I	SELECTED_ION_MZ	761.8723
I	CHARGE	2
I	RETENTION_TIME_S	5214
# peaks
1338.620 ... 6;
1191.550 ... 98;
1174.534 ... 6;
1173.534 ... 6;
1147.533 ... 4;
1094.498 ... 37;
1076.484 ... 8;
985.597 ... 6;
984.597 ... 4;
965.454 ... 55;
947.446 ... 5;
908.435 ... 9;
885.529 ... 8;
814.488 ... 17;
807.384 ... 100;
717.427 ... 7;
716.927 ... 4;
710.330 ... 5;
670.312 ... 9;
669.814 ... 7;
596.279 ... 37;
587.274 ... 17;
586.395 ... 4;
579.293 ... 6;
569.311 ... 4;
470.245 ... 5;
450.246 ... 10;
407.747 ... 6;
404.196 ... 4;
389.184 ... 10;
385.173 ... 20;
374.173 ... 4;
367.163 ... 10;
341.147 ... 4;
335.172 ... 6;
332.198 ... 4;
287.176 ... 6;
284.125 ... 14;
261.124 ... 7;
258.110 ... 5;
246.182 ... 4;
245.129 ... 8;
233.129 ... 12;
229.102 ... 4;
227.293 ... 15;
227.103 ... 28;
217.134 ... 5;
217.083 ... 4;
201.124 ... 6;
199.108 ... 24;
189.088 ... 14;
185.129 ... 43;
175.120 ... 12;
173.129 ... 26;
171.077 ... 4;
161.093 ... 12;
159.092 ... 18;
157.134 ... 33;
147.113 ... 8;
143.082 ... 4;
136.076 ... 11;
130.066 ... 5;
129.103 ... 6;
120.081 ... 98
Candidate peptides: {"ALFPEGTPMEFQR": "99%"}
PTMs: none
Elemental formula: C69H103N17O20S
Calculated mass: 1521.7286 Da
Matched intensity: 73%
Cleavages seen: 10 of 12
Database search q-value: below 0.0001
Peak identities: 175.12 (y1) | 450.25 (y3) | 579.29 (y4) | 710.33 (y5) | 807.38 (y6) | 404.20 (y6++) | 908.44 (y7) | 965.45 (y8) | 1094.50 (y9) | 1191.55 (y10) | 596.28 (y10++) | 1338.62 (y11) | 669.81 (y11++) | 185.13 (b2) | 332.20 (b3) | 947.45 (y8-H2O) | 1076.48 (y9-H2O) | 1173.53 (y10-H2O) | 1174.53 (y10-NH3) | 587.27 (y10-H2O++) | 157.13 (a2) | 199.11 (TP internal) | 217.13 (FP-CO internal) | 227.10 (PE internal) | 229.10 (PM internal) | 245.13 (FP internal) | 284.13 (PEG internal) | 374.17 (FPE internal) | 385.17 (PEGT internal) | 120.08 (immonium F) | 670.31 (y11++ M+1)

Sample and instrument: Sample from Arabidopsis thaliana. Cleavage enzyme: trypsin. Spectra were recorded on Orbitrap Exploris 480 using HCD fragmentation.